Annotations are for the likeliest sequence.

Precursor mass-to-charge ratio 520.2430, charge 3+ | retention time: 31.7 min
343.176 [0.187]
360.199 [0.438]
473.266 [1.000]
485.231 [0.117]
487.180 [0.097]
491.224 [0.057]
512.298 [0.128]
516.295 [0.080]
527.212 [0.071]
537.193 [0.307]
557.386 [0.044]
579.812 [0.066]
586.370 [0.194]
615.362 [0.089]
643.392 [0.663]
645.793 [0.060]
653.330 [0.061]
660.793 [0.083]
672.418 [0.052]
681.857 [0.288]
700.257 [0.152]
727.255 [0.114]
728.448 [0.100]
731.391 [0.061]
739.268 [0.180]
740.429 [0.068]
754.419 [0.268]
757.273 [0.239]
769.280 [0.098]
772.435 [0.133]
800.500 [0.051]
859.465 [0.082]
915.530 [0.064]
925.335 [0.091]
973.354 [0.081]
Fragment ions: 360.20 y3+, 586.37 y5+, 643.39 y6+, 772.44 y7+, 859.47 y8+, 537.19 b6+, 700.26 b7+, 973.35 b10+, 343.18 y3-NH3+, 754.42 y7-H2O+, 769.28 b8-H2O+
Ranking: {"SPAEGAYSEGLLNAR and an aluminium ion in place of three protons (+23.958 Da), position not fixed by the fragments": "40%"}
Observed mass: 1557.707 Da

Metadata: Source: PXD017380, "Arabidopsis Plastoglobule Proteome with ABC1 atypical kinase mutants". The sample was prepared from Arabidopsis thaliana. Recorded for this sample: strain: Col-0; time: 2.5 weeks growth; medium: soil, 16 hour photoperiod. Proteins were digested with trypsin. Recorded on Q Exactive.